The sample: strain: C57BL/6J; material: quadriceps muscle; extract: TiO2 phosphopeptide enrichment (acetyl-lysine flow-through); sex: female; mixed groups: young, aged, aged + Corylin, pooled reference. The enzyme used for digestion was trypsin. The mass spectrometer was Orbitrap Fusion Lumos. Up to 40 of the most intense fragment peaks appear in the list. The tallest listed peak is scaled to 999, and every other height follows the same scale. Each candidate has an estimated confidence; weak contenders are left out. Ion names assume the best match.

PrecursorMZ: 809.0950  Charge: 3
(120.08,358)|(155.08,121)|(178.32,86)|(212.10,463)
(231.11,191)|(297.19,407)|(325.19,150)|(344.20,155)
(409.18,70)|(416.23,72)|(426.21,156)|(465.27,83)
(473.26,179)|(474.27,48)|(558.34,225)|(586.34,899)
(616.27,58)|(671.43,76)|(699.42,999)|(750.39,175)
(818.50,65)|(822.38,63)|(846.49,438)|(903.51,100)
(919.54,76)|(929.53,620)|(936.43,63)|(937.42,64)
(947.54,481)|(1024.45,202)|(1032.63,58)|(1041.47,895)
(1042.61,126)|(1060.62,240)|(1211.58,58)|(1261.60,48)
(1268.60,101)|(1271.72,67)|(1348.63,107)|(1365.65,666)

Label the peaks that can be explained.
616.27: y(6); 1041.47: y(10); 1211.58: y(12); 1268.60: y(13); 1365.65: y(14); 416.23: b(2); 473.26: b(3); 586.34: b(4); 699.42: b(5); 846.49: b(6); 947.54: b(7); 1060.62: b(8); 1271.72: b(11); 1024.45: y(10)-NH3; 1348.63: y(14)-NH3; 929.53: b(7)-H2O; 1042.61: b(8)-H2O; 558.34: a(4); 671.43: a(5); 818.50: a(6); 919.54: a(7); 1032.63: a(8); 155.08: internal PG; 212.10: internal PN; 325.19: internal LPGG; 426.21: internal PGRD; 120.08: immonium F

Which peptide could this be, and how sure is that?
[+229.1629]-GEGILFTLPGGIPGRDPNANNS
Estimated confidence: 99%

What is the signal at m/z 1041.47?
m/z 1041.47 = y(10); the last 10 residues (PGRDPNANNS), charge 1+.